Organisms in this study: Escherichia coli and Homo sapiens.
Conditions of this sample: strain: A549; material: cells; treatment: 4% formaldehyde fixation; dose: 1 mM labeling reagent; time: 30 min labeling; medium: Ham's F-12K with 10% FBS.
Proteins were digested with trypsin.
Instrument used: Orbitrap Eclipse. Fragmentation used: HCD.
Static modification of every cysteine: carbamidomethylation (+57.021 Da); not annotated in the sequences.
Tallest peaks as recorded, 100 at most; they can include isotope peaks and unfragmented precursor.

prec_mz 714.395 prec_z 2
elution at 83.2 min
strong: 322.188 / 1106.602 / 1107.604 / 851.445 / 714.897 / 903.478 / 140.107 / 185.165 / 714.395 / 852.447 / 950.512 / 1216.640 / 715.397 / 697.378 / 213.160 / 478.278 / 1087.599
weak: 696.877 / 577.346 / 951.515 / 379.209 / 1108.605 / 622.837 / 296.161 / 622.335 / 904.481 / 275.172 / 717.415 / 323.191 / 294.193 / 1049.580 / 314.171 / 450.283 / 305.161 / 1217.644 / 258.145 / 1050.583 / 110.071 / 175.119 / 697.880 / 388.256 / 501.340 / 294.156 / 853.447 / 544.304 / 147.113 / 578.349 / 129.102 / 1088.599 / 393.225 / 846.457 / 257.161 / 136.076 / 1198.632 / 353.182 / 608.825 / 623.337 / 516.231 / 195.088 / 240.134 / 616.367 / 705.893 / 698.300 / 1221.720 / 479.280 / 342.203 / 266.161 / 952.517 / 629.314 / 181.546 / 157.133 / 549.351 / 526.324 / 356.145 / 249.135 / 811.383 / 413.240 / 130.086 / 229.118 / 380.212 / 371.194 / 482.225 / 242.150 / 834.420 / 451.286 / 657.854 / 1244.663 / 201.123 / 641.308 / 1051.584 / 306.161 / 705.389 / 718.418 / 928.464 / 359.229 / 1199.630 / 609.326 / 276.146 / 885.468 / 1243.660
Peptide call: K[Propionyl]HGVVPLATYMR (prob. 0.90)
Molecular formula: C65H106N18O16S; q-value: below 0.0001; Observed mass: 1426.775 Da; Stretches of unproven order: P6-L7, A8-M11
Matched peaks:
Imm-H: 110.071
Imm-Y: 136.076
a1: 157.133
y1: 175.119
int. HG: 195.088
int. HGV: 294.156
a2: 294.193
b2-NH3: 305.161
b2-NH3 isotope: 306.161
b2: 322.188
b2 isotope: 323.191
b3: 379.209
b3 isotope: 380.212
int. HGVV: 393.225
a4: 450.283
a4 isotope: 451.286
b4: 478.278
b4 isotope: 479.280
a5: 549.351
b5: 577.346
b5 isotope: 578.349
y11^2+: 622.335
y11^2+ isotope: 622.837
y11^2+ 2nd isotope: 623.337
y5: 641.308
precursor-H2O^2+: 705.389
precursor^2+: 714.395
precursor^2+ isotope: 714.897
precursor^2+ 2nd isotope: 715.397
y7-NH3: 834.420
y7: 851.445
y7 isotope: 852.447
y7 2nd isotope: 853.447
y8: 950.512
y8 isotope: 951.515
y8 2nd isotope: 952.517
y9: 1049.580
y9 isotope: 1050.583
y9 2nd isotope: 1051.584
y10: 1106.602
y10 isotope: 1107.604
y10 2nd isotope: 1108.605
y11: 1243.660
y11 isotope: 1244.663